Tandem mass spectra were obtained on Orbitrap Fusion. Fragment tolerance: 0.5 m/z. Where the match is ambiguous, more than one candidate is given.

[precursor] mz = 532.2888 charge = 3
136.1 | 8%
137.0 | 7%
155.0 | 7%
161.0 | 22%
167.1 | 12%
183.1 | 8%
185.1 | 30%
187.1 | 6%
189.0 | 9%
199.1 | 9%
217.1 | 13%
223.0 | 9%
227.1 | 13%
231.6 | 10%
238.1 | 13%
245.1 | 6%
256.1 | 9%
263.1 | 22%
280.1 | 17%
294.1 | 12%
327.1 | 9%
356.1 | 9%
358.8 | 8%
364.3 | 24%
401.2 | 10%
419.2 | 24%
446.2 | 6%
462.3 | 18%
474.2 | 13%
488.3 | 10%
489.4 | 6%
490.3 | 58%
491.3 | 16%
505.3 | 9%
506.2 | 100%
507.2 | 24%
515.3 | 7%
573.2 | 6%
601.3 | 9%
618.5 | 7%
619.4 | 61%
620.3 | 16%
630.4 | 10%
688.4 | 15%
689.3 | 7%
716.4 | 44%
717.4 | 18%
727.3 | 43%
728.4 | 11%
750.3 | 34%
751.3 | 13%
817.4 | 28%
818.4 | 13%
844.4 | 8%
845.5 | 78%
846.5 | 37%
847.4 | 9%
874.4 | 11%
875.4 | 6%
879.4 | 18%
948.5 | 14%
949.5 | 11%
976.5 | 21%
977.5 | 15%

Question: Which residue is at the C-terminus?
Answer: Arginine [R].

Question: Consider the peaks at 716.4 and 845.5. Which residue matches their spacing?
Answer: The two peaks differ by 129.1; this matches glutamate (E), residue mass 129.0.

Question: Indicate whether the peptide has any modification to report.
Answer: Yes. Modification list: a heavy SILAC label on R2 and a heavy SILAC label on R13.

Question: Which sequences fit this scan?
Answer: IR[Label:13C(6)15N(4)]PLPEEMLSYAR[Label:13C(6)15N(4)] (very high)

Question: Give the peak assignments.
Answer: 136.1 Y immonium, 167.1 y1-H2O+, 185.1 y1+, 189.0 b3++, 238.1 y2-H2O+, 256.1 y2+, 263.1 b2-NH3+, 280.1 b2+, 358.8 b6++, 401.2 y3-H2O+, 419.2 y3+, 462.3 a4+, 490.3 b4+, 491.3 b4+ isotope, 506.2 y4+, 507.2 y4+ isotope, 619.4 y5+, 620.3 y5+ isotope, 716.4 b6+, 717.4 b6+ isotope, 750.3 y6+, 751.3 y6+ isotope, 845.5 b7+, 846.5 b7+ isotope, 879.4 y7+, 976.5 b8+, 977.5 b8+ isotope

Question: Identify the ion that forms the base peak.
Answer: m/z 506.2 = y4+; the last 4 residues (SYAR), charge 1+.

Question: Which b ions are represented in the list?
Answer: b2, b3, b4, b6, b7 and b8.

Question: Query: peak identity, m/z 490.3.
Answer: The peak at m/z 490.3 is the ion b4+, which here means the first 4 residues (IRPL), charge 1+.

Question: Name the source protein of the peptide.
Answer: Exosome complex component 10 (EXOSC10, Q01780), residues 426 to 438.